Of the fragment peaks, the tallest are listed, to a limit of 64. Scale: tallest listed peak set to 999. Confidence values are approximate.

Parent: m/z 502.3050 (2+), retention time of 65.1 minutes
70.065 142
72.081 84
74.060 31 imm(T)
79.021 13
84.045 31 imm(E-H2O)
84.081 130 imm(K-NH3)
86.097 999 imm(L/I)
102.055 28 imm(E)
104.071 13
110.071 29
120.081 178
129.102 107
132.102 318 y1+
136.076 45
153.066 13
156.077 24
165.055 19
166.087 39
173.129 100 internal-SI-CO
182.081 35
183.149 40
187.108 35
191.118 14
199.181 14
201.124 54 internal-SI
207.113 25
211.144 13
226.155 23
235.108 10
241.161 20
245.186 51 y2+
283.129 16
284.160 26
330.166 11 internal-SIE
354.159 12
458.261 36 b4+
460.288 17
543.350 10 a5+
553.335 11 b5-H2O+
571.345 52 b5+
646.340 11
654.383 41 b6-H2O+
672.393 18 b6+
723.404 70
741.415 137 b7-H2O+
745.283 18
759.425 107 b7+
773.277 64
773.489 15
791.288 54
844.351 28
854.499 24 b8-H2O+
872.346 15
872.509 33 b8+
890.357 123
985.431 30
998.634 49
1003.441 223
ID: KSIEITSIL
ID confidence: 0.99
PTMs: none
Elemental formula: C45H82N10O15
Calculated monoisotopic mass: 1002.5961 Da
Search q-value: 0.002
Taxon: Homo sapiens
Observed mass: 1002.595 Da
Residues the ladder does not order: K1-E4

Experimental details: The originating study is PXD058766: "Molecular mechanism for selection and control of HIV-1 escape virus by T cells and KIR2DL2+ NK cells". The study covers Homo sapiens and Human immunodeficiency virus 1. Conditions of this sample: strain: CD4.221-C*12:02; material: B lymphoblastoid cells; treatment: HIV-1 NL4-3 PolV472A infection; genotype: virus Pol V472A mutant; time: 3 days post infection; extract: HLA class I peptides (W6/32 immunoprecipitation); fraction: even fraction pool. The samples were not digested with a protease. Instrument for these spectra: Q Exactive HF.